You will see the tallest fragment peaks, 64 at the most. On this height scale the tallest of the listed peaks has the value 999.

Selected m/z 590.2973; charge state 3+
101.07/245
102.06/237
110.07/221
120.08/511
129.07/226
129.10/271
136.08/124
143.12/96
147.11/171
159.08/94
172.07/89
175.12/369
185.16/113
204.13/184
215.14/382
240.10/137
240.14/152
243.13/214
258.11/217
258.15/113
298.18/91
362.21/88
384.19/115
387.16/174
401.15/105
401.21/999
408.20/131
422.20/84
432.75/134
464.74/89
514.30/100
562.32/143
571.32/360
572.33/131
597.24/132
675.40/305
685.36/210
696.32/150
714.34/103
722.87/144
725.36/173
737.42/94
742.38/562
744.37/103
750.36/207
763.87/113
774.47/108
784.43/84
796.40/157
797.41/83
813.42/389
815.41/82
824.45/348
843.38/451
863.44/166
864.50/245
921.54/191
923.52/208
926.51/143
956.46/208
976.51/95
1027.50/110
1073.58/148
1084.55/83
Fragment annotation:
internal-AG-CO	101.07
E immonium	102.06
H immonium	110.07
F immonium	120.08
internal-AG	129.07
internal-GN	172.07
y1+	175.12
a2+	215.14
b2+	243.13
y3-NH3+	384.19
y3+	401.21
b7++	422.20
y4+	514.30
y5+	571.32
b5+	597.24
y6+	685.36
b6+	696.32
y7-NH3+	725.36
y7+	742.38
y14++	763.87
y8-NH3+	796.40
y8+	813.42
b7+	843.38
y9+	926.51
b8+	956.46
b9+	1027.50
y10+	1073.58
Top hit: LEC[Carbamidomethyl]GHVFLAGNGLPER
Estimated confidence: secure
Not ruled out: none
Modifications: carbamidomethylation on C3 | Chemical formula: C77H121N23O23S | Error: -1.5 ppm | Explained intensity: 57% | Bonds covered: 11 of 15 | Observed mass: 1767.870 Da
Probably mixed in: EQFVLTVSQK, 2+, precursor 589.82. Ions: y1+ 147.11, b2+ 258.11, y3+ 362.21, y5+ 562.32, y6+ 675.40, y7+ 774.47, y8+ 921.54

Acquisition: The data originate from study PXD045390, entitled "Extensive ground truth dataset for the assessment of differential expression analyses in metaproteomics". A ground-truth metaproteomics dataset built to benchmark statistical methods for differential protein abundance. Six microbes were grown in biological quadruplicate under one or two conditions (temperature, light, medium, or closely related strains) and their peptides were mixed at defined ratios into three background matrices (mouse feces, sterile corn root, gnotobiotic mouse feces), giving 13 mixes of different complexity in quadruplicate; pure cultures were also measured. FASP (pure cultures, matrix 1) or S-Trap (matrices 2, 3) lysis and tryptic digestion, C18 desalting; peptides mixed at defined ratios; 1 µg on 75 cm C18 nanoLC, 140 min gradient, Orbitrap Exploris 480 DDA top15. The enzyme used for digestion was trypsin. The peptide ions were fragmented by HCD; the mass spectrometer was Orbitrap Exploris 480.